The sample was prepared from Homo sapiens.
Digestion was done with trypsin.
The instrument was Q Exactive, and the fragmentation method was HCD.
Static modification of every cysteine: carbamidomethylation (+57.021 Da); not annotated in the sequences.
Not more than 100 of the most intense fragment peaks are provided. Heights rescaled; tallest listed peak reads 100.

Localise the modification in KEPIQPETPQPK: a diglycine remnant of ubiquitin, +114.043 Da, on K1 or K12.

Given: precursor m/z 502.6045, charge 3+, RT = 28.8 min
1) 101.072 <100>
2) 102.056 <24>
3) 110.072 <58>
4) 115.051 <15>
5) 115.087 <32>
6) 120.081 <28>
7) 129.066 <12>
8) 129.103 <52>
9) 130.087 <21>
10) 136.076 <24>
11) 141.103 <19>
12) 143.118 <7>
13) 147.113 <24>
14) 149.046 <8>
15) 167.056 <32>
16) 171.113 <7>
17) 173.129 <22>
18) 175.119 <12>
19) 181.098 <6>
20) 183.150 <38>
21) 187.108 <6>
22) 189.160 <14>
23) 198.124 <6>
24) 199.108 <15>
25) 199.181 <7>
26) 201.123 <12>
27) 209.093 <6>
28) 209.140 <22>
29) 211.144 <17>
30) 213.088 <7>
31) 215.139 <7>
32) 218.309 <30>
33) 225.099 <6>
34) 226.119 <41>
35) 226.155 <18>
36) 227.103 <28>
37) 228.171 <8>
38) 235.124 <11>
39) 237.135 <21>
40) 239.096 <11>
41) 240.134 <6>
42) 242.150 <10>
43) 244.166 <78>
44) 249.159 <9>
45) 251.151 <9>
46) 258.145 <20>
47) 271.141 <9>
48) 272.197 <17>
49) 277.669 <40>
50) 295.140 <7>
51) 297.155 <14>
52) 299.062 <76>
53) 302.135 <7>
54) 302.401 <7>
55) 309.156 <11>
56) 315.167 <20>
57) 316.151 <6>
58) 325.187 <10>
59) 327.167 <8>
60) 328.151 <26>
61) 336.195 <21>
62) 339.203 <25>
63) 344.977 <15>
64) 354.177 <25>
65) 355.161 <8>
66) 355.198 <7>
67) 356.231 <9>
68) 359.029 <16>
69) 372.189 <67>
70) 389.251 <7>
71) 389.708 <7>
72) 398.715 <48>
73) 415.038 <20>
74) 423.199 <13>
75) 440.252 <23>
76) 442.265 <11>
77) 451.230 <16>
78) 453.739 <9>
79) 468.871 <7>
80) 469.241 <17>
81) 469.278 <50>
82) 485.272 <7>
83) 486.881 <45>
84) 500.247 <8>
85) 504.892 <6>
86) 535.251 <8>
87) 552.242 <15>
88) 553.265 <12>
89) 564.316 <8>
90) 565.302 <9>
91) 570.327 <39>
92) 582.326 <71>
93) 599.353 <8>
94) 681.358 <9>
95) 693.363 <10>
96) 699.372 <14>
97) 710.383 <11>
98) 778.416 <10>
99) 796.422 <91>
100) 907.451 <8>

The peptide is K(gg)EPIQPETPQPK, with the modification on K1. When tested against y2 at 244.166, b4 at 582.326 and y7 at 796.422, the placement at K1 holds and the placement at K12 does not.

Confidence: 99%
Ion assignments:
* 101.072 = imm Q
* 102.056 = imm E
* 129.103 = y1-H2O
* 130.087 = y1-NH3
* 147.113 = y1
* 226.119 = b3-H2O^2
* 226.155 = y2-H2O
* 235.124 = b3^2
* 244.166 = y2
* 309.156 = internal TPQ-H2O
* 327.167 = internal TPQ
* 328.151 = internal PET
* 339.203 = internal PIQ
* 354.177 = b2-H2O
* 355.161 = b2-NH3
* 355.198 = y3-NH3
* 372.189 = b2
* 389.708 = y7-H2O^2
* 398.715 = y7^2
* 451.230 = b3-H2O
* 453.739 = y8-H2O^2
* 469.241 = b3
* 469.278 = y4
* 553.265 = internal PETPQ
* 564.316 = b4-H2O
* 565.302 = b4-NH3
* 570.327 = y5
* 582.326 = b4
* 681.358 = y6-H2O
* 693.363 = b5-NH3
* 699.372 = y6
* 710.383 = b5
* 778.416 = y7-H2O
* 796.422 = y7
* 907.451 = y8-NH3